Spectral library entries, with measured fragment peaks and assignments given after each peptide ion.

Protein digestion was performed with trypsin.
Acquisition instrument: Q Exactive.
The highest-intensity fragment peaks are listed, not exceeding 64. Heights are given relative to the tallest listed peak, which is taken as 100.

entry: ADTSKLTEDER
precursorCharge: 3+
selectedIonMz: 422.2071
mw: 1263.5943
mz_array: [102.06,112.09,115.09,116.07,120.08,129.10,133.04,136.08,141.07,143.08,144.07,147.11,158.09,159.08,161.09,171.08,175.12,187.07,189.09,191.12,197.16,198.12,199.07,199.18,216.13,217.08,225.13,226.16,231.10,244.17,258.11,262.09,269.13,275.21,286.10,286.15,287.13,299.17,304.16,307.11,311.21,329.22,346.13,358.12,358.21,376.13,402.17,412.26,419.19,430.27,459.26,489.15,489.25,527.29,548.23,619.29,624.34,649.28,732.37,744.35,745.35,762.36,890.46,977.50]
intensity_array: [3,2,9,6,13,100,2,2,44,2,5,2,4,21,4,3,26,13,8,5,3,6,5,13,17,3,2,3,2,11,3,3,3,2,4,3,5,2,87,2,2,2,2,2,4,3,2,3,13,4,4,2,2,4,12,21,2,58,13,5,3,67,19,4]
annotation: ["immonium E","immonium R-NH3",null,null,null,null,null,null,null,null,null,null,"y1-NH3","a2","TS-CO internal","TS-H2O internal","y1","b2","TS internal",null,null,"SK-H2O internal","DT-H2O internal",null,"SK internal","DT internal",null,null,"TE internal",null,null,null,null,null,null,"y2-H2O","y2-NH3",null,"y2",null,"SKL-H2O internal","SKL internal","TED internal",null,null,null,"y3-NH3",null,"y3","TSKL internal",null,null,"y8++",null,"y4",null,null,"y5",null,"y6-H2O","y6-NH3","y6","y7","y8"]
Match confidence: 99%

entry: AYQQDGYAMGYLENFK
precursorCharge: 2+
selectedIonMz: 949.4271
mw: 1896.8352
mz_array: [101.07,119.05,120.08,128.08,129.07,129.10,130.09,136.08,146.09,147.11,181.10,193.10,207.11,212.10,221.09,234.12,235.11,239.11,240.10,243.13,244.09,252.13,257.12,260.11,292.13,294.18,301.12,334.18,336.12,352.13,354.14,355.12,357.18,363.17,372.15,391.20,408.23,412.15,419.16,422.24,423.17,443.10,447.15,463.22,502.23,518.19,519.26,520.25,530.19,537.27,547.22,575.21,615.31,650.35,659.25,750.96,812.27,813.41,870.44,885.07,1001.47,1072.50,1292.61,1361.13]
intensity_array: [44,2,13,3,9,13,7,100,10,12,6,3,52,3,7,6,18,9,16,9,5,3,9,3,20,19,2,3,4,3,5,10,4,8,4,10,22,19,4,2,3,4,5,3,3,5,7,3,4,21,5,3,2,12,3,2,3,5,26,4,12,18,5,3]
annotation: ["immonium Q",null,"immonium F",null,null,"y1-H2O","y1-NH3","immonium Y",null,"y1",null,"GY-CO internal","a2",null,"GY internal",null,"b2",null,null,"LE internal","QD internal",null,"QQ internal","AMG internal","YQ internal","y2","QDG internal","GYL internal","DGY internal","MGY internal",null,null,"LEN internal","b3","QQD internal","y3-NH3","y3",null,null,null,"GYAM internal",null,null,"GYLE internal",null,null,"y4-H2O","y4-NH3",null,"y4",null,null,null,"y5",null,null,null,"y6","y7",null,"y8","y9","y11",null]
Match confidence: 99%

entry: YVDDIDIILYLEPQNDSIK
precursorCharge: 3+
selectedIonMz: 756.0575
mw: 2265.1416
mz_array: [101.07,102.06,104.05,115.09,119.05,120.08,129.10,130.09,136.08,147.11,159.09,171.11,173.13,198.13,201.12,215.14,226.12,227.18,229.12,230.08,235.14,243.13,249.16,258.14,263.14,277.15,337.15,340.16,342.20,344.15,347.23,355.16,373.15,392.18,401.21,421.66,428.14,443.50,455.19,459.17,462.25,474.24,493.19,501.27,542.22,558.24,572.26,576.30,637.29,685.34,687.33,704.35,721.30,784.39,798.42,801.41,834.39,912.45,930.45,947.48,1043.55,1044.53,1206.60,1419.27]
intensity_array: [4,5,2,3,6,14,8,7,100,7,3,2,2,2,4,3,12,3,9,2,17,4,12,2,2,9,2,3,3,7,3,2,2,2,9,2,2,5,11,12,2,2,5,3,3,2,8,8,2,3,3,2,9,3,3,59,8,3,12,4,3,2,3,3]
annotation: ["immonium Q","immonium E",null,null,null,null,"y1-H2O","y1-NH3","immonium Y","y1",null,null,"SI-CO internal","PQ-CO internal","SI internal","LE-CO internal","PQ internal","II internal","DI internal","ND internal","a2","LE internal","LY-CO internal",null,"b2","LY internal","EPQ-H2O internal","PQN internal","IDI internal","DDI internal","y3","EPQ internal",null,null,"y7++",null,null,null,"PQND internal","DDID internal","y4",null,"b4",null,null,null,null,"y5",null,null,"y6-NH3","y6","b6","y7-NH3",null,"y7","b7","y8-H2O","y8","b8","y9",null,"y10",null]
Match confidence: 99%

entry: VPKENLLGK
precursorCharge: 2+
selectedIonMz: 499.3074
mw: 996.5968
mz_array: [101.11,102.06,104.05,110.07,115.09,118.85,120.08,121.52,129.10,130.09,133.04,136.08,141.18,143.08,147.11,155.08,157.10,169.13,175.12,175.42,181.10,186.12,197.13,200.14,203.10,204.13,205.10,215.14,218.15,226.16,233.16,237.12,244.09,244.17,272.17,301.19,304.13,317.22,324.10,327.20,339.17,348.16,354.62,357.18,378.18,392.73,393.29,430.30,436.62,450.28,541.24,582.32,642.29,673.39,699.31,743.33,801.49,884.74,898.53]
intensity_array: [3,6,5,5,31,4,16,4,100,31,13,33,4,9,30,11,28,10,12,4,6,9,9,6,6,44,18,7,9,21,5,5,5,15,5,9,7,9,5,4,5,5,7,11,24,10,5,7,8,16,21,9,12,44,9,41,52,8,85]
annotation: ["immonium K","immonium E",null,null,null,null,null,null,"y1-H2O","y1-NH3",null,null,null,null,"y1",null,null,"a2",null,null,null,"y2-H2O","b2",null,null,"y2",null,null,null,null,null,null,null,null,null,null,null,"y3",null,null,"ENL-H2O internal",null,null,"ENL internal",null,"y7-NH3++",null,"y4",null,null,null,"PKENL internal",null,"y6",null,null,"y7",null,"y8"]
Match confidence: 99%

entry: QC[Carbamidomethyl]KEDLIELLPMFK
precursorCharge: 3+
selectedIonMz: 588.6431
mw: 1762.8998
mz_array: [101.07,102.06,104.05,120.08,129.07,129.10,130.09,136.08,147.11,153.10,175.12,197.13,197.16,199.18,200.14,201.11,215.14,225.12,227.18,229.10,243.09,243.13,251.12,271.09,272.07,276.17,289.10,289.19,294.18,309.16,338.21,356.22,376.17,378.67,394.18,425.22,486.26,488.32,489.15,511.20,522.28,529.21,617.36,635.36,643.25,644.24,661.26,711.32,712.30,728.34,729.32,744.46,748.44,756.33,757.32,764.43,774.34,821.45,841.43,859.48,869.41,877.48,934.54,935.53]
intensity_array: [5,15,5,22,5,34,8,7,12,10,7,6,3,8,3,21,30,6,3,32,4,23,3,6,4,6,3,3,53,3,3,3,16,5,3,12,3,6,3,5,100,10,10,12,10,24,5,13,4,18,9,4,7,11,20,2,10,31,13,8,3,17,8,5]
annotation: ["a1","immonium E","immonium M","immonium F",null,"y1-H2O","y1-NH3",null,"y1",null,null,null,null,"LI-CO internal",null,"PM-CO internal","IE-CO internal","IE-H2O internal","LI internal","PM internal",null,"IE internal",null,"b2-H2O","b2-NH3","y2-H2O","b2",null,"y2",null,"LIE-H2O internal","LIE internal","PMF internal","b6-H2O++",null,"y3","KEDL internal",null,null,null,"y4","b4-NH3",null,"y5","b5-H2O","b5-NH3","b5",null,null,null,null,null,"y6","b6-H2O","b6-NH3",null,"b6",null,null,"y7-H2O","b7-H2O","y7",null,null]
Match confidence: 99%